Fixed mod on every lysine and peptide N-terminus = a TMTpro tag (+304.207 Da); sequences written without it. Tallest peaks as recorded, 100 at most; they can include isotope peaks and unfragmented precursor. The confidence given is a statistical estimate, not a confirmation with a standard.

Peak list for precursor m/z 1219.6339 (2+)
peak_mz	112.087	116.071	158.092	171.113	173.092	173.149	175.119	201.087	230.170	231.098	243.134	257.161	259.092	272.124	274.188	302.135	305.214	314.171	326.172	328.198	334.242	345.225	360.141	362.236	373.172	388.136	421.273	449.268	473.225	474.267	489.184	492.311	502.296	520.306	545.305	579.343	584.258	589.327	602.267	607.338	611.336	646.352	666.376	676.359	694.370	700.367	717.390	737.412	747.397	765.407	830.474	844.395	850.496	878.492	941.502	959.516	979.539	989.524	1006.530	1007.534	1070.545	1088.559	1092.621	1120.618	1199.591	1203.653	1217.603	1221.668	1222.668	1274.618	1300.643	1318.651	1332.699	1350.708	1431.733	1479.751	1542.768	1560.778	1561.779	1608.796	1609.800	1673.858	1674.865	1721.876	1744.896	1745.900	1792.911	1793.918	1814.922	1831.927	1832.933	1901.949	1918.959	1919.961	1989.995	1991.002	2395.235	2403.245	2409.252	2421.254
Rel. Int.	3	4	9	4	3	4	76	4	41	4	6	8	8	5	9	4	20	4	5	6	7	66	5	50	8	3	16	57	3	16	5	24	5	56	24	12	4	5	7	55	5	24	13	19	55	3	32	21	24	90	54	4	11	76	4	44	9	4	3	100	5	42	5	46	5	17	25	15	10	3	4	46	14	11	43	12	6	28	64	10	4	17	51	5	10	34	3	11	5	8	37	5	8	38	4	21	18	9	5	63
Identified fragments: 112.087 is Imm-R-NH3, 158.092 is y1-NH3, 171.113 is AV internal, 173.092 is AT internal, 175.119 is y1, 201.087 is AE internal, 231.098 is TE internal, 243.134 is LE internal, 257.161 is y2-NH3, 259.092 is EE internal, 272.124 is AEA internal, 274.188 is y2, 302.135 is TAE internal, 305.214 is intact tag, 314.171 is ALE internal, 328.198 is y3-NH3, 334.242 is a1, 345.225 is y3, 360.141 is TEE internal, 362.236 is b1, 373.172 is ATAE internal, 388.136 is EEE internal, 421.273 is a2, 449.268 is b2, 473.225 is ELTE internal, 474.267 is y4, 489.184 is TEEE internal, 492.311 is a3, 502.296 is b3-H2O, 520.306 is b3, 545.305 is y5, 579.343 is a4, 589.327 is b4-H2O, 607.338 is b4, 646.352 is y6, 666.376 is a5, 676.359 is b5-H2O, 694.370 is b5, 700.367 is y7-NH3, 717.390 is y7, 737.412 is a6, 747.397 is b6-H2O, 765.407 is b6, 830.474 is y8, 850.496 is a7, 878.492 is b7, 941.502 is y9-H2O, 959.516 is y9, 979.539 is a8, 989.524 is b8-H2O, 1007.534 is b8, 1070.545 is y10-H2O, 1088.559 is y10, 1092.621 is a9, 1120.618 is b9, 1199.591 is y11-H2O, 1203.653 is b10-H2O, 1217.603 is y11, 1221.668 is b10, 1222.668 is b10+i, 1300.643 is y12-H2O, 1318.651 is y12, 1332.699 is b11-H2O, 1350.708 is b11, 1431.733 is y13, 1479.751 is b12, 1542.768 is y14-H2O, 1560.778 is y14, 1608.796 is b13, 1609.800 is b13+i, 1673.858 is y15, 1721.876 is b14, 1744.896 is y16, 1792.911 is b15, 1831.927 is y17, 1901.949 is y18-NH3, 1918.959 is y18, 1989.995 is y19
Peptide candidates:
1. GSASSALELTEEELATAEAVR	very strong
Modified residues: only the fixed ones
Elemental formula: C96[13C]7H173N25[15N]2O40
Calculated mass: 2437.2509 Da
Precursor error: +1.0 ppm
Explained intensity: 78%
Source protein: Cytosolic 10-formyltetrahydrofolate dehydrogenase (Aldh1l1, Q8R0Y6)
Organism: Mus musculus
Order taken from the database: none

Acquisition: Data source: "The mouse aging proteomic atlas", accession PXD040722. Taxon: Mus musculus. Sample conditions: strain: C57BL/6J; genotype: wild type; mixed in run: ages 6, 15, 24 and 30 months. Peptides were generated by digestion with trypsin. Mass spectrometer: Orbitrap Fusion Lumos.